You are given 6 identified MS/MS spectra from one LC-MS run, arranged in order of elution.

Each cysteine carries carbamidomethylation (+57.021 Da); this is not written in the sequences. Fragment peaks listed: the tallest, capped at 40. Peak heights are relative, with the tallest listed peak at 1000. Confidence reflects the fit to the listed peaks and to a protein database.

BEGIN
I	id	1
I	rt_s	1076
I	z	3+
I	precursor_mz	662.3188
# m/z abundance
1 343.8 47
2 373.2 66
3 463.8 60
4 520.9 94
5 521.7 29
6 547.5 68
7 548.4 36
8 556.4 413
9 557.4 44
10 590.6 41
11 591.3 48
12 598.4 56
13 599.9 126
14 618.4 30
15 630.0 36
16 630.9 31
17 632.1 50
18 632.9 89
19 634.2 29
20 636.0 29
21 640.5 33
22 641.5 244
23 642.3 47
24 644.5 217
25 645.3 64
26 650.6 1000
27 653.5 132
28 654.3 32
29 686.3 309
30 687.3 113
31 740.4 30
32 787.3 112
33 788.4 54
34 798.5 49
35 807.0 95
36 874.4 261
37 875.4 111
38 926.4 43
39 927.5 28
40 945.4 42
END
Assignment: APARLCAGENASTPSEPEK (90%)
Bonds covered: 7 of 18; Residues the ladder does not order: A1-A7, G8-E9, P14-E16, P17-K19
Annotation:
mz,ion
373.2,y3
463.8,b9^2+
520.9,b10^2+
556.4,b11^2+
599.9,b12^2+
641.5,b13-H2O^2+
650.6,b13^2+
686.3,y6
687.3,y6 isotope
740.4,b7
787.3,y7
788.4,y7 isotope
807.0,b16^2+
874.4,y8
875.4,y8 isotope
926.4,b9
927.5,b9 isotope
945.4,y9

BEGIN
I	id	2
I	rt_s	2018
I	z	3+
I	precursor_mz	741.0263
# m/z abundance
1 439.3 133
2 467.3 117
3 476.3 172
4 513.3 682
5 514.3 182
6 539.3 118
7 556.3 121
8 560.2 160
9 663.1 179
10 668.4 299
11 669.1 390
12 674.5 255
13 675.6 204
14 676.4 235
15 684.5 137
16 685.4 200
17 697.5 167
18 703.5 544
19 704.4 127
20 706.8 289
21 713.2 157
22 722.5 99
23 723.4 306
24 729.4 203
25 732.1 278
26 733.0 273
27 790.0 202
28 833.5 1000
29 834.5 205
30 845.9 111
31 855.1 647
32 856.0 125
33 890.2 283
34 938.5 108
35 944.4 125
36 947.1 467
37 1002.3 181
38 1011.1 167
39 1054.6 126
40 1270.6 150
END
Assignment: LSQNLSLDHFDEHGDPLQR (99%)
Bonds covered: 9 of 18; Residues the ladder does not order: L7-D11, E12-H13, G14-D15, P16-R19
Annotation:
mz,ion
476.3,y8^2+
513.3,y4
514.3,y4 isotope
539.3,b5-NH3
556.3,b5
668.4,y6-NH3 or y17-H2O^3+
674.5,y17^3+
685.4,y6
703.5,y18^3+
790.0,y13^2+
833.5,y14^2+
845.9,b15-H2O^2+
855.1,b15^2+
890.2,y15^2+
947.1,y16^2+
1011.1,y17^2+
1054.6,y18^2+
1270.6,b11

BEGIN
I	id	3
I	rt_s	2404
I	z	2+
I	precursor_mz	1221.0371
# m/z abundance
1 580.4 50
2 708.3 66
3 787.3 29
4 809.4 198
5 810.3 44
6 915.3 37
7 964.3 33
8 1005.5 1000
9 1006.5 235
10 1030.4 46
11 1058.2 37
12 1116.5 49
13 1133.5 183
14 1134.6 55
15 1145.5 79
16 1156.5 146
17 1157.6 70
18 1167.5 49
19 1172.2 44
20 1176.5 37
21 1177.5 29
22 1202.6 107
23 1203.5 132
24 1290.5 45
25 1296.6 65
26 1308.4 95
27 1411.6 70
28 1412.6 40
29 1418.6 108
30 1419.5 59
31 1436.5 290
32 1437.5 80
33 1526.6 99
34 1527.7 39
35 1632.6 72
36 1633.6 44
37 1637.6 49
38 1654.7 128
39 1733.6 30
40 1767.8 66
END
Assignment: YYSMEIQDDYQPVTQEEFR (99%)
Bonds covered: 11 of 18; Residues the ladder does not order: S3-E5, P12-V13, E16-R19
Annotation:
mz,ion
580.4,y4
708.3,y5
787.3,b6
809.4,y6
810.3,y6 isotope
915.3,b7
1005.5,y8
1006.5,y8 isotope
1030.4,b8
1058.2,y17^2+
1116.5,y9-NH3
1133.5,y9
1134.6,y9 isotope
1145.5,b9
1290.5,b10-H2O
1296.6,y10
1308.4,b10
1411.6,y11
1412.6,y11 isotope
1418.6,b11-H2O
1436.5,b11
1437.5,b11 isotope
1526.6,y12
1527.7,y12 isotope
1632.6,b13
1633.6,b13 isotope
1637.6,y13-NH3
1654.7,y13
1733.6,b14
1767.8,y14

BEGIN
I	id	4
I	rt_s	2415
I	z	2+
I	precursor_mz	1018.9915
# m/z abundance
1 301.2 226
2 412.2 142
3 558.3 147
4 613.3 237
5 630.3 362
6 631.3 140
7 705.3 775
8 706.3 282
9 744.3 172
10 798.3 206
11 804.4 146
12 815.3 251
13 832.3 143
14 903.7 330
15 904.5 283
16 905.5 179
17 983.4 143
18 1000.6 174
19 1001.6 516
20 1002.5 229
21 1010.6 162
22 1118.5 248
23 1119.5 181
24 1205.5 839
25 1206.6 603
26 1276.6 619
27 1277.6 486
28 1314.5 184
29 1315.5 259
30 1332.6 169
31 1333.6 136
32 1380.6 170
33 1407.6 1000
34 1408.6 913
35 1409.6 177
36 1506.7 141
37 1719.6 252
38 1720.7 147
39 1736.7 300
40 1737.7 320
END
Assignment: NSNTNVMASVNTVFEQPGK (99%)
Bonds covered: 9 of 18; Residues the ladder does not order: N1-N5, V10-T12, E15-Q16, P17-K19
Annotation:
mz,ion
301.2,y3
412.2,y4-NH3
558.3,y5
613.3,b6-NH3
630.3,b6
631.3,b6 isotope
705.3,y6
706.3,y6 isotope
744.3,b7-NH3
804.4,y7
815.3,b8-NH3
832.3,b8
1118.5,y10
1119.5,y10 isotope
1205.5,y11
1206.6,y11 isotope
1276.6,y12
1277.6,y12 isotope
1314.5,b13-H2O
1315.5,b13-NH3
1332.6,b13
1333.6,b13 isotope
1407.6,y13
1408.6,y13 isotope
1506.7,y14
1719.6,b16-NH3
1720.7,b16-NH3 isotope
1736.7,b16
1737.7,b16 isotope

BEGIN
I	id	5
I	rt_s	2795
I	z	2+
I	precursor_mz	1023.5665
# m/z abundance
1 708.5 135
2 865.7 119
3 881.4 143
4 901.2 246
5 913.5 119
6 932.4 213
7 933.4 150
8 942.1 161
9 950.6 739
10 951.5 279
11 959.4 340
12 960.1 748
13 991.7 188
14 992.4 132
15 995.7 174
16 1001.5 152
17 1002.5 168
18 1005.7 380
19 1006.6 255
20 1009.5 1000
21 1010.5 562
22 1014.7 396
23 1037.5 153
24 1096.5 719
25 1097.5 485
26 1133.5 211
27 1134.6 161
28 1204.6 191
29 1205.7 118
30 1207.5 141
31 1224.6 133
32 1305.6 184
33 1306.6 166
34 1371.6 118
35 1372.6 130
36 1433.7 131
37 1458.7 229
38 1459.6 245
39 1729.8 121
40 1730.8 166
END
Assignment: AITLTLQTAEM(ox)QEGLLAVK (90%)
Bonds covered: 5 of 18; Residues the ladder does not order: A1-L6, E10-L16, A17-K19
Annotation:
mz,ion
708.5,y13-H2O^2+
913.5,b9
1014.7,precursor-H2O^2+
1133.5,y10
1134.6,y10 isotope
1204.6,y11
1205.7,y11 isotope
1305.6,y12
1306.6,y12 isotope
1433.7,y13
1729.8,b16

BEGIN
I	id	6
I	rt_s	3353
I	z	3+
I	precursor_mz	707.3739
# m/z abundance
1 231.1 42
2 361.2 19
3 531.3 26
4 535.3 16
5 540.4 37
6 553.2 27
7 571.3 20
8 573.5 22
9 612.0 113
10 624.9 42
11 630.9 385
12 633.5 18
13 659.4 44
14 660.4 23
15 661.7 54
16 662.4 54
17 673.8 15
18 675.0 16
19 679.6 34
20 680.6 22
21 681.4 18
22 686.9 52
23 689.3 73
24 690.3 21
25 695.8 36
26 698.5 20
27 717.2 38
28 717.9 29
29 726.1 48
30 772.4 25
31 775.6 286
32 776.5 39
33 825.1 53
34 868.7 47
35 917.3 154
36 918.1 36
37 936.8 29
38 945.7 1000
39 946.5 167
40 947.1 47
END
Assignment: TEGPSVVQGWGHLLQAVWR (99%)
Bonds covered: 10 of 18; Residues the ladder does not order: T1-E2, P4-S5, Q8-W10, G11-L13, A16-V17, W18-R19
Annotation:
mz,ion
231.1,b2
361.2,y2
531.3,y4
540.4,y9^2+
553.2,b6-H2O
571.3,b6
612.0,y16^3+
630.9,y17^3+
659.4,y5
660.4,y5 isotope
726.1,y12^2+
772.4,y6
775.6,y13^2+
825.1,y14^2+
917.3,y16^2+
945.7,y17^2+

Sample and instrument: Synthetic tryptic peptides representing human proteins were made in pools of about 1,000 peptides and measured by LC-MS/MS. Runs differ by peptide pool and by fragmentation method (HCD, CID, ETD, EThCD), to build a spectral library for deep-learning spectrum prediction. Sample conditions: run type: standard; material: synthetic tryptic peptide pool. Instrument: Orbitrap Fusion ETD; fragmentation: CID. Fragment masses are of low resolution, good to about 0.5 m/z. The peptides are synthetic standards.